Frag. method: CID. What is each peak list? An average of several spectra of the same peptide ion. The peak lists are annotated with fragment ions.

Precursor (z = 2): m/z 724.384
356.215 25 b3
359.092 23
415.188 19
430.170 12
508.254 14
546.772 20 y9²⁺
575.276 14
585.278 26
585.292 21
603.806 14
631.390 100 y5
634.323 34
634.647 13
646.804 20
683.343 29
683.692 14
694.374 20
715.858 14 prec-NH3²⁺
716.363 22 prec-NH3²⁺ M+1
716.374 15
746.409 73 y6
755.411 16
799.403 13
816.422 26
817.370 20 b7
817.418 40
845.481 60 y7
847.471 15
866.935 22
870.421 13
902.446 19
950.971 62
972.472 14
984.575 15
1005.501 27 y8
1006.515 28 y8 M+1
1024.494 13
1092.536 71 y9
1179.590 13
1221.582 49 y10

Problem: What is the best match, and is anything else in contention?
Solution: LIESC(+57.02)VDPFVIR - very strong

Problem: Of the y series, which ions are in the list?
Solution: y5, y6, y7, y8, y9 and y10.

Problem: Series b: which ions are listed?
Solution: b3 and b7.

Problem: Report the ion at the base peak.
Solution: m/z 631.390 is labelled y5, which refers to the last 5 residues (PFVIR), charge 1+.